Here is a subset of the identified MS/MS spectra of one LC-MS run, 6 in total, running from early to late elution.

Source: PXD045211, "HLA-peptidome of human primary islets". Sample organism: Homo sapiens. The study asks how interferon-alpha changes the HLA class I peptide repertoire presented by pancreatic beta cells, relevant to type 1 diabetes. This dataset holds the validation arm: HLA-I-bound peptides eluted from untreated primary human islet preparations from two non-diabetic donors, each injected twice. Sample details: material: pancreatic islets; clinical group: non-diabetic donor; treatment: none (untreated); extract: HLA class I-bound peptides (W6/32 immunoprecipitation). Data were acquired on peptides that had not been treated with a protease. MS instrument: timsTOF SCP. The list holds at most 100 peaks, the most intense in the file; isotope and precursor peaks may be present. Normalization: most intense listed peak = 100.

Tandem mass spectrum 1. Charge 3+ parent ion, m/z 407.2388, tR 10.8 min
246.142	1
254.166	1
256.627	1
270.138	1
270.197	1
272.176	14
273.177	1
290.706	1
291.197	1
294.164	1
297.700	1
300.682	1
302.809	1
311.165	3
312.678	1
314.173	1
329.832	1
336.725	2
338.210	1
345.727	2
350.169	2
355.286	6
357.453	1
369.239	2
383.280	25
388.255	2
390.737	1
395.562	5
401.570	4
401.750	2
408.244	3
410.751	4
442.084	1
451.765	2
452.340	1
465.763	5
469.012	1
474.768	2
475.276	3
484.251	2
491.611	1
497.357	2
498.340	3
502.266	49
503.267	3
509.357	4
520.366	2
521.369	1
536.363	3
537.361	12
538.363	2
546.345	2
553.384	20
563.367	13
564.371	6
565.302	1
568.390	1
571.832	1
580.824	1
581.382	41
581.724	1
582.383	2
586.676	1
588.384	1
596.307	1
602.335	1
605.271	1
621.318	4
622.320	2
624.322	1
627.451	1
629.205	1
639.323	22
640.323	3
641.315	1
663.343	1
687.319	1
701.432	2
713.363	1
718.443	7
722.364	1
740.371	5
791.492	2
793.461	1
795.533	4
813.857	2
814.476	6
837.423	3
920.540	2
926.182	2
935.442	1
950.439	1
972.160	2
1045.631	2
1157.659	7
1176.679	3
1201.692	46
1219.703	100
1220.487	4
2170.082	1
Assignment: RILPTHTEPR, probability 99%
Monoisotopic mass: 1218.6833 Da; Intensity explained: 67%; Cleavages seen: 6 of 9
Interpreted peaks: 272.18 is y2 +PR, 502.27 is y4 +TE, 639.32 is y5 +H, 740.37 is y6 +T, 837.42 is y7 +P, 270.20 is b2 +RI, 383.28 is b3 +L, 581.38 is b5 +PT, 291.20 is b5^2+, 718.44 is b6 +H, 474.77 is b8^2+ +TE, 254.17 is y2-18, 484.25 is y4-18, 621.32 is y5-18, 311.17 is y5-18^2+, 722.36 is y6-18, 563.37 is b5-18, 701.43 is b6-17, 465.76 is b8-18^2+, 355.29 is a3, 553.38 is a5, 401.57 is parent-17^3+, 1219.70 is parent, 273.18 is y2 iso1, 503.27 is y4 iso1, 564.37 is b5-18 iso1, 582.38 is b5 iso1, 622.32 is y5-18 iso1, 640.32 is y5 iso1

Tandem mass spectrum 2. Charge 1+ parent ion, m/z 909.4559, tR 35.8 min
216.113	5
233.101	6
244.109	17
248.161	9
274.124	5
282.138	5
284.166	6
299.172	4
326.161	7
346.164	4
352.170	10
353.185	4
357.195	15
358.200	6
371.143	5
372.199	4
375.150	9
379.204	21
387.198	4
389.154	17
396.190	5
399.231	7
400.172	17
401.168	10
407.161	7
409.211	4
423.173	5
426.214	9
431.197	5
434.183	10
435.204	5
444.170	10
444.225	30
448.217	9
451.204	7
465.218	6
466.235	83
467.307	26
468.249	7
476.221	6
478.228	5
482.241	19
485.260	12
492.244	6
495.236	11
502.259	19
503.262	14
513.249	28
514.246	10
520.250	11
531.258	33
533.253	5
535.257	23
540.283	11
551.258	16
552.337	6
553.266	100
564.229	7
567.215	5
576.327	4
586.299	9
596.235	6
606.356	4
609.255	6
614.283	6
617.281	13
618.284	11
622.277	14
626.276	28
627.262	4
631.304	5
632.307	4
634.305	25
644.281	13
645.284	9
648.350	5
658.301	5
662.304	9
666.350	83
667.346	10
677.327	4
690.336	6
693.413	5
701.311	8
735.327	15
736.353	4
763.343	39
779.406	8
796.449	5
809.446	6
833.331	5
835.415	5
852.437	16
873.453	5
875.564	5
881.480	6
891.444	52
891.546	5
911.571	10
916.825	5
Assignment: GWLSSMTK, probability 99%
Monoisotopic mass: 908.4426 Da; Intensity explained: 55%; Cleavages seen: 7 of 7
Interpreted peaks: 248.16 is y2 +TK, 379.20 is y3 +M, 466.24 is y4 +S, 553.27 is y5 +S, 666.35 is y6 +L, 852.44 is y7 +W, 244.11 is b2 +GW, 357.20 is b3 +L, 444.23 is b4 +S, 531.26 is b5 +S, 662.30 is b6 +M, 763.34 is b7 +T, 448.22 is y4-18, 535.26 is y5-18, 648.35 is y6-18, 835.42 is y7-17, 426.21 is b4-18, 513.25 is b5-18, 644.28 is b6-18, 216.11 is a2, 503.26 is a5, 634.31 is a6, 891.44 is parent-18, 233.10 is int(MT), 387.20 is int(WLS), 407.16 is int(SSMT), 358.20 is b3 iso1, 514.25 is b5-18 iso1, 645.28 is b6-18 iso1, 667.35 is y6 iso1

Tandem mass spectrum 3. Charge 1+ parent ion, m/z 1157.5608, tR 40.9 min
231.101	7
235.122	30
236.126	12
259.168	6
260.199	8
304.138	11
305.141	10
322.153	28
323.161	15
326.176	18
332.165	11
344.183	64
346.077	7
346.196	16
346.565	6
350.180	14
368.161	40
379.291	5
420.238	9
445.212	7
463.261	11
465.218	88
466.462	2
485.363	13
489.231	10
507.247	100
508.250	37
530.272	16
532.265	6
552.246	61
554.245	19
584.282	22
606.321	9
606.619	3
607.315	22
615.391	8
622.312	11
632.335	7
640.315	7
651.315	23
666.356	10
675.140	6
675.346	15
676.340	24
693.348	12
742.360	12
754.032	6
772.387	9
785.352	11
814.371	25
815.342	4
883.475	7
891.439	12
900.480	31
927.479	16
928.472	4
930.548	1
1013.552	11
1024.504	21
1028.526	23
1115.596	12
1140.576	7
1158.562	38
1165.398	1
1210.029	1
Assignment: (+42.01)-STLYVSPHPD, probability 99%
Monoisotopic mass: 1156.5401 Da; Intensity explained: 59%; Cleavages seen: 9 of 9
Interpreted peaks: 368.16 is y3 +HPD, 465.22 is y4 +P, 552.25 is y5 +S, 651.32 is y6 +V, 814.37 is y7 +Y, 1028.53 is y9 +TL, 231.10 is b2 +(+42.01)-ST, 344.18 is b3 +L, 507.25 is b4 +Y, 606.32 is b5 +V, 693.35 is b6 +S, 927.48 is b8 +PH, 1024.50 is b9 +P, 675.35 is b6-18, 772.39 is b7-18, 235.12 is int(PH), 304.14 is int(SPH-18), 322.15 is int(SPH), 332.17 is int(YVS-18), 350.18 is int(YVS), 463.26 is int(LYVS), 508.25 is b4 iso1, 928.47 is b8 iso1

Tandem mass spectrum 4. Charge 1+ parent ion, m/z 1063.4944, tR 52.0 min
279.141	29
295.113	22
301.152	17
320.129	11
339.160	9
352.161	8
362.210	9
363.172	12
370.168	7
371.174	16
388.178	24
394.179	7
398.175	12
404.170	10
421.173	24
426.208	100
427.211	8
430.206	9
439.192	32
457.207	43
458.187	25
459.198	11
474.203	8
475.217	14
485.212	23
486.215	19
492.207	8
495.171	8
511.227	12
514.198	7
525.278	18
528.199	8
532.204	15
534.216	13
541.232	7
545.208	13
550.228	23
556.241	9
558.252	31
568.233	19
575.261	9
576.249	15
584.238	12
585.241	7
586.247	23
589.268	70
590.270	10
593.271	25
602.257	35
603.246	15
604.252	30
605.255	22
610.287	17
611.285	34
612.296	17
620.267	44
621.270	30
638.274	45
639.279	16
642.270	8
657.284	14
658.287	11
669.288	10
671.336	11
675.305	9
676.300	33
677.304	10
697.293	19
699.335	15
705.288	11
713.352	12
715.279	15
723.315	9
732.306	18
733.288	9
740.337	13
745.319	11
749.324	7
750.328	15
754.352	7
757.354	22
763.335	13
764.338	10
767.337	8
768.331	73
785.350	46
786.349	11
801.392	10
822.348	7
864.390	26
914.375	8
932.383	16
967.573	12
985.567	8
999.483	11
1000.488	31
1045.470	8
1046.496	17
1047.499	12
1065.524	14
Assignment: AQTSSYFM(+15.99)L, probability 99%
Monoisotopic mass: 1062.4692 Da; Intensity explained: 51%; Cleavages seen: 7 of 8
Interpreted peaks: 279.14 is y2 +M(+15.99)L, 426.21 is y3 +F, 589.27 is y4 +Y, 676.30 is y5 +S, 763.34 is y6 +S, 864.39 is y7 +T, 301.15 is b3 +AQT, 388.18 is b4 +S, 475.22 is b5 +S, 638.27 is b6 +Y, 785.35 is b7 +F, 932.38 is b8 +M(+15.99), 362.21 is y3-64, 525.28 is y4-64, 612.30 is y5-64, 699.34 is y6-64, 745.32 is y6-18, 370.17 is b4-18, 457.21 is b5-18, 458.19 is b5-17, 620.27 is b6-18, 767.34 is b7-18, 768.33 is b7-17, 914.38 is b8-18, 610.29 is a6, 757.35 is a7, 999.48 is parent-64, 1045.47 is parent-18, 398.18 is int(SYF), 485.21 is int(SSYF), 545.21 is int(SYFM(+15.99)), 427.21 is y3 iso1, 459.20 is b5-17 iso1, 590.27 is y4 iso1, 621.27 is b6-18 iso1, 639.28 is b6 iso1, 677.30 is y5 iso1, 764.34 is y6 iso1, 786.35 is b7 iso1

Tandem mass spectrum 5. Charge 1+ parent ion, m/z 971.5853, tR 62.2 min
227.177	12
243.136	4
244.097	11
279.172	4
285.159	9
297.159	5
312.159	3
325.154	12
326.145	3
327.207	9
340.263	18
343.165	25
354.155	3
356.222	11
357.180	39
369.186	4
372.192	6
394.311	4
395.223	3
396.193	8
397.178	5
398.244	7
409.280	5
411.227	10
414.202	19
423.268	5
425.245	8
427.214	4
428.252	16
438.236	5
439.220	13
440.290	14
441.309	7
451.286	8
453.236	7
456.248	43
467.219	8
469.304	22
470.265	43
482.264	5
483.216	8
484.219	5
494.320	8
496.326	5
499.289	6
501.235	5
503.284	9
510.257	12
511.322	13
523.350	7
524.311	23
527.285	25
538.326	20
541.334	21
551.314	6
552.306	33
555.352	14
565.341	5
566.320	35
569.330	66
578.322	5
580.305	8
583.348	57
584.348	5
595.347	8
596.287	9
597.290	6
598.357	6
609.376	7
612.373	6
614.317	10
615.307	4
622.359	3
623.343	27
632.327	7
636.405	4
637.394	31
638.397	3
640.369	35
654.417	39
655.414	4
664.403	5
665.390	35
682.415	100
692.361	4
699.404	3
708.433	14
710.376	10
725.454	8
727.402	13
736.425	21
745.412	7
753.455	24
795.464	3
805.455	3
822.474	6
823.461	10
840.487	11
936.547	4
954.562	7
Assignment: LLIENVASL, probability 99%
Monoisotopic mass: 970.5699 Da; Intensity explained: 52%; Cleavages seen: 7 of 8
Interpreted peaks: 503.28 is y5, 632.33 is y6 +E, 745.41 is y7 +I, 227.18 is b2 +LL, 340.26 is b3 +I, 469.30 is b4 +E, 583.35 is b5 +N, 682.42 is b6 +V, 753.46 is b7 +A, 840.49 is b8 +S, 614.32 is y6-18, 615.31 is y6-17, 727.40 is y7-18, 565.34 is b5-18, 566.32 is b5-17, 664.40 is b6-18, 665.39 is b6-17, 736.43 is b7-17, 822.47 is b8-18, 823.46 is b8-17, 441.31 is a4, 555.35 is a5, 654.42 is a6, 725.45 is a7, 954.56 is parent-17, 285.16 is int(NVA), 325.15 is int(ENV-18), 343.17 is int(ENV), 356.22 is int(LIE), 357.18 is int(IEN), 372.19 is int(NVAS), 414.20 is int(ENVA), 456.25 is int(IENV), 470.27 is int(LIEN), 584.35 is b5 iso1, 655.41 is a6 iso1

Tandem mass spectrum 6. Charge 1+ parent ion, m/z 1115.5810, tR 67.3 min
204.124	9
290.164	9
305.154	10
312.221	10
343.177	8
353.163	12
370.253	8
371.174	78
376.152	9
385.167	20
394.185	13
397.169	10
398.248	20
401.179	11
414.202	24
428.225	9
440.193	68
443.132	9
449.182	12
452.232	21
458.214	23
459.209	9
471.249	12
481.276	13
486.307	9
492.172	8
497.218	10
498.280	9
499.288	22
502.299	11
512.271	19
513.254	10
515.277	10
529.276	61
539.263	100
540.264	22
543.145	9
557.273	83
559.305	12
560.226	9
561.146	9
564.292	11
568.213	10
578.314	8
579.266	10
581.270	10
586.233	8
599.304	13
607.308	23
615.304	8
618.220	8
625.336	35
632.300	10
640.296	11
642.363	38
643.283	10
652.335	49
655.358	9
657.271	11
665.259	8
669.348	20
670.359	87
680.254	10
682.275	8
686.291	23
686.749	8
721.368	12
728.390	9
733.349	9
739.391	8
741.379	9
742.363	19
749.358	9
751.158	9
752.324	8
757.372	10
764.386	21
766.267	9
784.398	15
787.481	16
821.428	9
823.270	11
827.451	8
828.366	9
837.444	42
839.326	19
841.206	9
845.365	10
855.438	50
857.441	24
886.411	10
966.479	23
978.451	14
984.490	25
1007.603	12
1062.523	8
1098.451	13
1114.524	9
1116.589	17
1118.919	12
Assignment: SPWSVLNAEL, probability 99%
Monoisotopic mass: 1114.5659 Da; Intensity explained: 42%; Cleavages seen: 7 of 9
Interpreted peaks: 559.31 is y5, 371.17 is b3 +SPW, 458.21 is b4 +S, 557.27 is b5 +V, 670.36 is b6 +L, 784.40 is b7 +N, 855.44 is b8 +A, 984.49 is b9 +E, 728.39 is y7-17, 539.26 is b5-18, 652.34 is b6-18, 837.44 is b8-18, 966.48 is b9-18, 343.18 is a3, 529.28 is a5, 642.36 is a6, 827.45 is a8, 459.21 is b4 iso1, 540.26 is b5-18 iso1